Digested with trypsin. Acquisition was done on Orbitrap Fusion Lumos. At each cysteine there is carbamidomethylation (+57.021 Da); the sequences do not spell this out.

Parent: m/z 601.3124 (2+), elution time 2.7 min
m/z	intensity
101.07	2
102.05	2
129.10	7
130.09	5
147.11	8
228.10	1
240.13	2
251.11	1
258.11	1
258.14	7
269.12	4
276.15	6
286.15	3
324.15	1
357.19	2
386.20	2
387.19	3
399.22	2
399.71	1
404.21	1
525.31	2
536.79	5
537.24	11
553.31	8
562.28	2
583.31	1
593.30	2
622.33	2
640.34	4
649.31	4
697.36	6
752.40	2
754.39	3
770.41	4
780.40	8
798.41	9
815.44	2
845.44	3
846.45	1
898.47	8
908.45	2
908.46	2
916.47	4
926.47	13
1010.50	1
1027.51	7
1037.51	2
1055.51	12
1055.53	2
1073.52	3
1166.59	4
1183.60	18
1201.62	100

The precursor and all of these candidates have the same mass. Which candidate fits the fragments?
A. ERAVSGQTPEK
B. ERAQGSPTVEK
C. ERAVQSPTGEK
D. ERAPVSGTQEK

D, which is ERAPVSGTQEK. Count the b and y ions that match: 9 for A, 9 for B, 9 for C and 17 for D.

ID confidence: near certain
Annotated peaks: 147.11 -> y1+, 276.15 -> y2+, 404.21 -> y3+, 562.28 -> y5+, 649.31 -> y6+, 845.44 -> y8+, 916.47 -> y9+, 536.79 -> y10++, 286.15 -> b2+, 357.19 -> b3+, 553.31 -> b5+, 640.34 -> b6+, 697.36 -> b7+, 798.41 -> b8+, 399.71 -> b8++, 926.47 -> b9+, 1055.51 -> b10+, 129.10 -> y1-H2O+, 130.09 -> y1-NH3+, 258.14 -> y2-H2O+, 386.20 -> y3-H2O+, 387.19 -> y3-NH3+, 898.47 -> y9-H2O+, 269.12 -> b2-NH3+, 622.33 -> b6-H2O+, 780.40 -> b8-H2O+, 908.46 -> b9-H2O+, 1037.51 -> b10-H2O+, 102.05 -> a1+, 525.31 -> a5+, 770.41 -> a8+, 1027.51 -> a10+, 1201.62 -> precursor+, 258.11 -> int. QE, 101.07 -> immonium Q